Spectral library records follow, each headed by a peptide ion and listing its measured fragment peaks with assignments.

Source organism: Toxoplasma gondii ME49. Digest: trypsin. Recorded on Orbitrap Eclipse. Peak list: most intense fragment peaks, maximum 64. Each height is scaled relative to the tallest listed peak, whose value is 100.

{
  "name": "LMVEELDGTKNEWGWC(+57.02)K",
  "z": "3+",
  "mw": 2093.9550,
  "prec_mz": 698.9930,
  "masses": [120.081, 124.112, 124.904, 129.102, 130.065, 130.086, 133.042, 136.076, 147.113, 159.091, 169.133, 175.119, 187.143, 197.128, 200.934, 201.123, 203.120, 217.137, 229.119, 243.135, 245.132, 259.092, 261.157, 289.135, 307.144, 358.162, 472.246, 476.252, 493.220, 550.246, 598.261, 633.296, 633.792, 689.311, 690.343, 690.807, 691.311, 736.323, 747.353, 783.408, 802.867, 803.365, 811.868, 812.372, 865.365, 867.387, 867.882, 876.391, 876.893, 917.418, 925.925, 926.428, 951.498, 975.468, 979.409, 991.443, 991.947, 1107.498, 1208.528, 1265.575, 1380.605, 1493.685, 1494.722, 1623.743],
  "heights": [11, 5, 3, 13, 6, 4, 6, 8, 8, 10, 100, 7, 4, 5, 3, 14, 8, 75, 25, 5, 37, 8, 5, 4, 36, 18, 4, 6, 5, 22, 4, 9, 11, 5, 5, 7, 7, 17, 13, 5, 8, 11, 20, 27, 8, 10, 24, 24, 46, 6, 43, 81, 17, 6, 17, 9, 32, 7, 7, 20, 17, 5, 6, 6],
  "ion": ["", "", "", "y1-18", "", "y1-17", "C(cam) immonium", "", "y1", "W immonium", "", "", "", "", "", "internal VE-28", "", "a2", "internal VE", "internal EL", "b2", "internal EE", "", "y2-18", "y2", "internal VEE", "", "", "y3", "y4", "", "y10^2", "y10^2 iso1", "", "", "y11^2", "y11^2 iso1", "y5", "y12^2", "", "y13-18^2", "y13-17^2", "y13^2", "y13^2 iso1", "y6", "y14-18^2", "y14-17^2", "y14^2", "y14^2 iso1", "y15-17^2", "y15^2", "y15^2 iso1", "", "", "y7", "y16^2", "", "y8", "", "y10", "y11", "y12", "", ""]
}
Confidence: high

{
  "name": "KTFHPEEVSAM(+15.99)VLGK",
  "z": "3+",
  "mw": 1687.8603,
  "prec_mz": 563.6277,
  "masses": [110.071, 120.080, 129.102, 130.085, 131.081, 147.112, 159.077, 169.133, 181.498, 185.165, 197.128, 204.134, 213.160, 227.102, 285.135, 317.219, 356.144, 386.183, 420.252, 426.699, 433.753, 435.211, 442.760, 468.780, 469.262, 482.775, 486.280, 491.289, 514.277, 528.768, 532.311, 540.821, 554.778, 556.308, 557.953, 579.294, 588.303, 605.848, 614.356, 620.316, 625.807, 634.817, 637.302, 657.392, 721.390, 722.368, 748.889, 756.463, 757.878, 780.893, 783.385, 820.462, 824.409, 869.419, 870.456, 884.512, 885.510, 914.421, 949.509, 1056.530, 1078.544, 1111.604, 1157.584, 1175.603],
  "heights": [25, 100, 65, 17, 15, 23, 14, 26, 23, 18, 18, 41, 13, 22, 17, 21, 32, 33, 16, 19, 29, 15, 30, 14, 17, 21, 13, 16, 50, 15, 25, 41, 19, 13, 17, 25, 23, 15, 25, 17, 13, 18, 39, 25, 50, 21, 22, 19, 18, 22, 20, 16, 16, 24, 14, 25, 33, 35, 25, 22, 13, 25, 23, 28],
  "ion": ["H immonium", "F immonium", "y1-18", "y1-17", "internal SA-28", "y1", "internal SA", "", "", "internal VL-28", "", "y2", "internal VL", "internal PE", "internal FH", "y3", "internal PEE", "internal TFH", "", "b7-17^2", "", "b7^2", "", "", "", "", "a4", "", "b4", "", "", "", "b10-18^2", "y11-64^2", "precursor-17^3", "y11-18^2", "y11^2", "", "", "", "", "", "b11^2", "y7-64", "y7", "b6-18", "y14-64^2", "y8-64", "", "y14^2", "", "y8", "", "b7", "", "", "y9-64", "", "y9", "", "y10", "y11-64", "y11-18", "y11"]
}
Confidence: high

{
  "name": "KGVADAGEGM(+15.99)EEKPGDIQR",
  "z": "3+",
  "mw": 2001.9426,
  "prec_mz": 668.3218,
  "masses": [129.101, 175.118, 200.138, 240.133, 285.192, 343.184, 355.196, 356.229, 407.232, 416.260, 471.255, 542.291, 586.615, 588.309, 614.305, 618.641, 632.345, 638.300, 640.990, 641.314, 646.986, 647.320, 662.314, 662.648, 685.360, 699.339, 728.354, 731.338, 731.833, 734.850, 735.356, 745.352, 766.851, 767.354, 785.375, 788.368, 788.869, 792.368, 794.846, 813.452, 823.889, 824.379, 827.883, 828.386, 859.882, 868.413, 872.408, 873.409, 879.417, 879.913, 888.415, 905.929, 906.428, 909.415, 909.920, 932.410, 937.924, 938.428, 942.491, 997.452, 1061.453, 1071.535, 1126.496, 1190.494],
  "heights": [39, 8, 9, 8, 4, 6, 3, 3, 5, 17, 5, 3, 3, 6, 3, 4, 14, 4, 3, 6, 24, 37, 5, 10, 100, 4, 6, 4, 4, 5, 6, 4, 6, 9, 8, 3, 6, 4, 3, 11, 6, 17, 6, 8, 10, 4, 5, 8, 6, 10, 9, 8, 11, 4, 5, 6, 11, 16, 6, 5, 6, 6, 9, 11],
  "ion": ["", "y1", "", "", "b3", "y6^2", "internal EKP", "b4", "y7^2", "y3", "b5", "b6", "", "y5", "", "", "", "y11^2", "", "", "precursor-64^3", "precursor-64^3 iso1", "precursor-18^3", "precursor-17^3", "y6", "", "b8", "y13^2", "y13^2 iso1", "y14-64^2", "y14-64^2 iso1", "", "y14^2", "y14^2 iso1", "b9", "", "", "", "", "y7", "", "", "y16-64^2", "y16-64^2 iso1", "y16^2", "b10-64", "", "", "", "", "", "y18-64^2", "y18-64^2 iso1", "y17^2", "y17^2 iso1", "b10", "y18^2", "y18^2 iso1", "y8", "b11-64", "b11", "y9", "b12-64", "b12"]
}
Confidence: high

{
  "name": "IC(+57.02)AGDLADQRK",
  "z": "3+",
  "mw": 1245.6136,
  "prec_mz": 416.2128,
  "masses": [110.071, 113.071, 129.102, 131.117, 133.042, 136.075, 141.066, 143.118, 157.133, 158.092, 159.091, 171.113, 173.092, 175.119, 185.164, 187.053, 201.086, 201.123, 204.080, 215.139, 228.098, 232.075, 243.134, 244.093, 246.129, 254.150, 272.171, 274.122, 289.096, 303.178, 319.171, 329.183, 365.715, 398.204, 404.125, 414.248, 418.204, 431.273, 432.258, 433.261, 442.279, 443.279, 451.739, 487.262, 489.281, 490.282, 531.327, 532.328, 546.301, 567.277, 572.325, 600.323, 601.311, 617.339, 618.323, 619.325, 631.394, 718.367, 730.422, 732.381, 774.378, 845.434, 902.472, 973.511],
  "heights": [13, 10, 17, 25, 30, 13, 18, 12, 16, 11, 32, 11, 15, 31, 49, 14, 25, 11, 68, 12, 12, 25, 13, 35, 10, 11, 12, 15, 16, 28, 19, 12, 20, 15, 26, 11, 10, 92, 34, 34, 14, 14, 15, 60, 13, 29, 21, 31, 40, 13, 27, 11, 17, 76, 50, 100, 17, 10, 52, 37, 16, 18, 74, 18],
  "ion": ["", "", "y1-18", "", "C(cam) immonium", "", "", "", "", "", "", "", "", "", "", "", "", "", "", "", "", "", "", "internal AGD", "a2", "", "", "b2", "internal C(+57.02)AG", "", "", "", "y6^2", "", "internal C(+57.02)AGD", "y3-17", "", "y3", "", "", "", "", "y8^2", "y9^2", "", "", "", "", "y4", "y10^2", "", "", "", "y5", "", "", "", "", "y6", "", "", "", "y8", "y9"]
}
Confidence: high

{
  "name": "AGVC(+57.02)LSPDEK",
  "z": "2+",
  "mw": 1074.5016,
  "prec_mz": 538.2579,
  "masses": [84.044, 84.080, 86.096, 87.054, 101.071, 102.055, 110.071, 113.015, 120.080, 129.102, 133.042, 136.075, 147.113, 175.119, 183.113, 206.671, 213.088, 226.120, 228.133, 239.114, 241.083, 244.133, 246.127, 276.156, 344.128, 348.189, 461.267, 487.265, 488.236, 520.251, 525.244, 529.261, 575.268, 576.300, 604.288, 615.771, 624.776, 688.355, 699.367, 756.300, 763.366, 788.399, 804.387, 817.421, 848.377],
  "heights": [30, 53, 93, 17, 31, 27, 57, 18, 51, 100, 47, 36, 43, 64, 19, 19, 22, 20, 20, 41, 23, 20, 19, 28, 31, 37, 24, 20, 52, 31, 22, 25, 70, 34, 34, 31, 52, 38, 22, 28, 32, 21, 34, 67, 77],
  "ion": ["E-18 immonium", "K-17 immonium", "L/I immonium", "", "a2", "E immonium", "", "", "", "y1-18", "C(cam) immonium", "", "y1", "", "", "", "", "", "b3", "", "", "", "", "y2", "", "", "", "", "y4", "", "", "", "y5", "", "", "", "", "y6", "", "", "", "", "", "", "y7"]
}
Confidence: high